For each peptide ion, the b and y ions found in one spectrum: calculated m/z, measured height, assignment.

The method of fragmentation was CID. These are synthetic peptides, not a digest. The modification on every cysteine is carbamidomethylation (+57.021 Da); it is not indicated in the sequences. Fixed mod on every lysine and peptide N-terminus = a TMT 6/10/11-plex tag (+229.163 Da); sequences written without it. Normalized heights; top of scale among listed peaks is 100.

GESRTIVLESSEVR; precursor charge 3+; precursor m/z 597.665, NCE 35
175.119/2.0% y1
274.187/25.0% y2
330.187/4.0% b4^2
380.711/2.0% b5^2
416.234/10.0% b2
437.253/2.0% b6^2
486.787/3.0% b7^2
490.262/1.0% y4
503.266/1.0% b3
543.329/5.0% b8^2
566.814/1.0% y10^2
577.294/13.0% y5
607.851/9.0% b9^2
651.367/3.0% b10^2
688.381/28.0% y12^2
694.883/6.0% b11^2
706.337/3.0% y6
759.404/100.0% b12^2
760.415/19.0% b5
808.938/6.0% b13^2
819.421/9.0% y7
918.489/2.0% y8
1132.621/1.0% y10

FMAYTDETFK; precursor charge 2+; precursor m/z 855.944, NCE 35
376.276/41.0% y1
377.239/43.0% b1
508.279/47.0% b2
523.344/19.0% y2
579.316/49.0% b3
602.308/3.0% y8^2
624.392/37.0% y3
667.829/2.0% y9^2
742.380/46.0% b4
753.434/100.0% y4
843.427/15.0% b5
868.461/18.0% y5
958.454/98.0% b6
969.509/44.0% y6
1087.497/31.0% b7
1132.572/50.0% y7
1188.544/16.0% b8
1203.609/38.0% y8
1334.650/35.0% y9
1335.613/27.0% b9

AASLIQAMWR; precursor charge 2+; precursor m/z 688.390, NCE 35
301.207/32.0% b1
346.171/2.0% y5^2
361.198/8.0% y2
372.244/24.0% b2
459.276/33.0% b3
492.239/8.0% y3
538.289/1.0% y9^2
563.276/15.0% y4
572.361/100.0% b4
804.419/35.0% y6
813.503/41.0% b6
884.540/59.0% b7
917.503/16.0% y7
1004.535/43.0% y8
1015.581/56.0% b8
1075.572/46.0% y9
1201.660/12.0% b9

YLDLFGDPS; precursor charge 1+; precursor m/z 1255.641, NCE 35
393.234/8.0% b1
506.318/12.0% b2
621.345/100.0% b3
734.429/44.0% b4
863.415/2.0% y8
881.497/57.0% b5
938.518/27.0% b6
1053.545/64.0% b7
1150.598/7.0% b8

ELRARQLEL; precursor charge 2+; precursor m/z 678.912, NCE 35
359.213/12.0% b1
428.272/9.0% b5^2
443.267/10.0% y7^2
472.297/2.0% b2
492.301/7.0% b6^2
499.809/43.0% y8^2
548.843/16.0% b7^2
613.364/100.0% b8^2
628.398/5.0% b3
658.388/29.0% y5
699.435/1.0% b4
729.425/7.0% y6
855.536/3.0% b5
885.526/2.0% y7
998.611/10.0% y8

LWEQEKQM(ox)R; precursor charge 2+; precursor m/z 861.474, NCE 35
343.254/66.7% b1
529.334/33.3% b2
807.471/66.7% y4
915.477/100.0% b5
1064.572/33.3% y6
1379.694/33.3% y8

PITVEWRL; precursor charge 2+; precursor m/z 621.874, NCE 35
327.223/1.0% b1
440.307/9.0% b2
458.766/1.0% y7^2
474.282/80.0% y3
541.355/9.0% b3
556.327/21.0% b7^2
603.325/3.0% y4
640.423/11.0% b4
702.393/3.0% y5
769.466/100.0% b5
803.441/7.0% y6
916.525/3.0% y7
955.545/5.0% b6

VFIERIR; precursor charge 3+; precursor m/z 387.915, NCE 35
175.119/35.0% y1
222.656/40.0% y3^2
287.177/5.0% y4^2
288.203/17.0% y2
329.239/22.0% b1
343.719/3.0% y5^2
417.253/17.0% y6^2
437.771/100.0% b5^2
444.304/5.0% y3
476.307/75.0% b2
494.313/27.0% b6^2
573.347/22.0% y4
589.391/21.0% b3
686.431/2.0% y5
718.434/21.0% b4
833.499/1.0% y6